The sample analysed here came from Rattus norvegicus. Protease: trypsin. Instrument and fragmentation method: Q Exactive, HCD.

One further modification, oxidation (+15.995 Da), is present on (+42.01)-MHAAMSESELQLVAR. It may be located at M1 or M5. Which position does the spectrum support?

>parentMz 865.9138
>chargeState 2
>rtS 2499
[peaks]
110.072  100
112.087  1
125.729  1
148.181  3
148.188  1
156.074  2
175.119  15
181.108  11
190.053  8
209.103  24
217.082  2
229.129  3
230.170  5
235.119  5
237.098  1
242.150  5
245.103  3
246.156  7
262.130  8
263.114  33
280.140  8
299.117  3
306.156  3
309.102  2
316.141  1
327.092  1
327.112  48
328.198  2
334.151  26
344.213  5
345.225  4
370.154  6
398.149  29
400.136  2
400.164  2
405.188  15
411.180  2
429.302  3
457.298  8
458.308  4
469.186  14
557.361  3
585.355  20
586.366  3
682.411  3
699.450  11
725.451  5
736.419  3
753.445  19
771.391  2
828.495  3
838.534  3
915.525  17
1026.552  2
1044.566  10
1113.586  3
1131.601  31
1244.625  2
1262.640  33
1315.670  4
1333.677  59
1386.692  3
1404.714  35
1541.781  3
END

b2 at 327.112, y12 at 1333.677 and y13 at 1404.714 will fit M1 but will not fit M5. (+42.01)-M(+15.99)HAAMSESELQLVAR, with M1 as the site.

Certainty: 0.99
Ion assignments: immonium H (110.072); immonium R-NH3 (112.087); y1 (175.119); HA-CO internal (181.108); b1 (190.053); HA internal (209.103); SE internal (217.082); y2-NH3 (229.129); LQ internal (242.150); y2 (246.156); b2-CH4SO (263.114); HAA internal (280.140); a2 (299.117); b2-H2O (309.102); b2 (327.112); y3-NH3 (328.198); b3-CH4SO (334.151); y3 (345.225); a3 (370.154); b3 (398.149); b4-CH4SO (405.188); HAAM internal (411.180); y4 (458.308); b4 (469.186); y5 (586.366); y6 (699.450); y14 2+ (771.391); y7 (828.495); y8 (915.525); y9-H2O (1026.552); y9 (1044.566); y10-H2O (1113.586); y10 (1131.601); y11-H2O (1244.625); y11 (1262.640); y12-H2O (1315.670); y12 (1333.677); y13-H2O (1386.692); y13 (1404.714); y14 (1541.781)